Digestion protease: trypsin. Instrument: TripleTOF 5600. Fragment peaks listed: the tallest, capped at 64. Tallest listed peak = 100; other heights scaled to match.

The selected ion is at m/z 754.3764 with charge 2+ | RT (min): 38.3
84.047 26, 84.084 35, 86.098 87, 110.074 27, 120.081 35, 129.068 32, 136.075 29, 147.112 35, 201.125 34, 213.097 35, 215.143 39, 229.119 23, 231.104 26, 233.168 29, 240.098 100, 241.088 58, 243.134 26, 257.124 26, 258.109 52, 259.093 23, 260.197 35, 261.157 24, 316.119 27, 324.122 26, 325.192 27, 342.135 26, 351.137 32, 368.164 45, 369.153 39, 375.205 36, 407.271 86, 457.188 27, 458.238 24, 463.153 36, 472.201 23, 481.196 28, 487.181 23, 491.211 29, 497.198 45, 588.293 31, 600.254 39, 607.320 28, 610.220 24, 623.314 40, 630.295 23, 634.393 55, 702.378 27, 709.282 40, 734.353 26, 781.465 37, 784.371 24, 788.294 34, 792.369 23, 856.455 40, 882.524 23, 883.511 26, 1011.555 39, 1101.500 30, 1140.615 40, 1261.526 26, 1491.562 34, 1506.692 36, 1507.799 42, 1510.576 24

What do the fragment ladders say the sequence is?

The precursor, m/z 754.3764 with charge state 2+, has neutral mass 1506.738 Da.

The y series is read from the C-terminus and starts from water plus a proton (19.018):
y1 147.112: +128.094 = K
y2 260.197: +113.085 = L/I
y3 407.271: +147.074 = F
y5 634.393: +227.122 = tentatively A + R, or L/I + N, or Q + V, order unknown
y6 781.465: +147.072 = F
y7 882.524: +101.059 = T
y8 1011.555: +129.031 = E
y9 1140.615: +129.060 = E
Step from the last y ion to MH+: 367.13 = an unread stretch

The b-ion series, read from the N-terminus, with a start of 1.007 (one proton):
b? 240.098: +239.091 = an unread stretch
b? 368.164: +128.066 = Q
b? 497.198: +129.034 = E
b? 1101.500: +604.302 = an unread stretch
Remaining mass between the last b ion and MH+ - H2O: 388.23 = an unread stretch

Together the steps give [239.091]QEETF[227.122]FLK, with each open stretch written as its mass. L = Leu or Ile.

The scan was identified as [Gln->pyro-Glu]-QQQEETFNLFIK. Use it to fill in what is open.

Gap 239.091 -> [Gln->pyro-Glu]-QQ (239.091)
Gap 227.122 -> NL (227.127)
Its calculated mass is 1506.735 Da, and the precursor gives 1506.738.

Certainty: near certain, 99%
Annotation: y1+ at 147.112, y2+ at 260.197, y3+ at 407.271, y5+ at 634.393, y6+ at 781.465, y7+ at 882.524, y8+ at 1011.555, y9+ at 1140.615, b2+ at 240.098, b3+ at 368.164, b4+ at 497.198, b9+ at 1101.500, b3-NH3+ at 351.137, b6-H2O+ at 709.282, a1+ at 84.047, int(FNL) at 375.205, immonium K-NH3 at 84.084, immonium L/I at 86.098, immonium F at 120.081